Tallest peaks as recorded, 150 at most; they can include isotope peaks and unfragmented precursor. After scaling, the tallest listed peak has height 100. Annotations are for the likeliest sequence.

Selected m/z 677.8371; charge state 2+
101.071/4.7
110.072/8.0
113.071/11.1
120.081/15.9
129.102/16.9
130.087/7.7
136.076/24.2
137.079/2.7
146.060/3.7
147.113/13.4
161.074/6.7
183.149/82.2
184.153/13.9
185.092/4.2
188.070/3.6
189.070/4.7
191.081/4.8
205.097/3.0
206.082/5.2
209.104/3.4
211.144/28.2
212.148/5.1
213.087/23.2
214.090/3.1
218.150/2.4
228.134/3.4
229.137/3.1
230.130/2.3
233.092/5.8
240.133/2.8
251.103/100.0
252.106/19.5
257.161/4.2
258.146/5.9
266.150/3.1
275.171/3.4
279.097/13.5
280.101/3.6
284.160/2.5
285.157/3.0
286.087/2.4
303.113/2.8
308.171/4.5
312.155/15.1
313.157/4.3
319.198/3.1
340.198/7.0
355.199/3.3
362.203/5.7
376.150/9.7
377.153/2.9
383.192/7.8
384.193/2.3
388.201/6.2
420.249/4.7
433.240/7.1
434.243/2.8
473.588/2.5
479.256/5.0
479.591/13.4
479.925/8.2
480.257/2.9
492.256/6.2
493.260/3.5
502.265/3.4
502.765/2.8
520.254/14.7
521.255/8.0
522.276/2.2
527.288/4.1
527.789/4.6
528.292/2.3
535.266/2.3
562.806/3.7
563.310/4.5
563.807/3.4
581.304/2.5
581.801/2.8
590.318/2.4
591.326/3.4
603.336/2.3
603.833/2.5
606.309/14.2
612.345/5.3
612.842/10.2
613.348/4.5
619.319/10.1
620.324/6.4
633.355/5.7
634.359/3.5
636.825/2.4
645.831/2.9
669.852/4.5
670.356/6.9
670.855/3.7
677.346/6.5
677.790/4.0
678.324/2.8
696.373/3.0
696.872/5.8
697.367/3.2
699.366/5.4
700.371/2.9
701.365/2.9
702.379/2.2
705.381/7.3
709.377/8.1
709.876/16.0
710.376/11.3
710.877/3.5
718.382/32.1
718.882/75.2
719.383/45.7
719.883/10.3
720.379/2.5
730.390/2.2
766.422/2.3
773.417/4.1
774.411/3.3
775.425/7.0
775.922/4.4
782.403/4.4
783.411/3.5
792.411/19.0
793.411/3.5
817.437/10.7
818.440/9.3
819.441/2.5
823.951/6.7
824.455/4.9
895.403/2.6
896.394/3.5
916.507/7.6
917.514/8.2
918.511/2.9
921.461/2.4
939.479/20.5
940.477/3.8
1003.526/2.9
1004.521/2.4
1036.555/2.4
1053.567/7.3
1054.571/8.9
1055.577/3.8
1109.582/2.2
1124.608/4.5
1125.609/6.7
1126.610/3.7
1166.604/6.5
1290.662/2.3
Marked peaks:
mz,ion
120.081,Imm-F
129.102,y1-H2O
130.087,y1-NH3
147.113,y1
161.074,a2
189.070,b2
218.150,y2
303.113,b4
319.198,y3
420.249,y4
606.309,y6
705.381,y7
792.411,y8
793.411,y8 iso1
921.461,y9-H2O
939.479,y9
940.477,y9 iso1
1109.582,y11
1166.604,y12
Possible peptides:
#1 GMGGLFSVGETTAK, probability 90%
Modifications: none; Error: -0.2 ppm; Explained intensity: 13%; Source protein: Mitochondrial inner membrane m-AAA protease component AFG3L2 (Afg3l2, Q8JZQ2); Order not shown by the fragments: G1-M2, G9-E10

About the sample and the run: Species: Mus musculus. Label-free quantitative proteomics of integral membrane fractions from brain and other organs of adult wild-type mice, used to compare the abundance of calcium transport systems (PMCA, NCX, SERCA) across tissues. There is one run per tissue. Experimental condition: genotype: wild type; material: heart; extract: integral membrane fraction (carbonate-extracted); time: adult. Digestion enzyme: trypsin.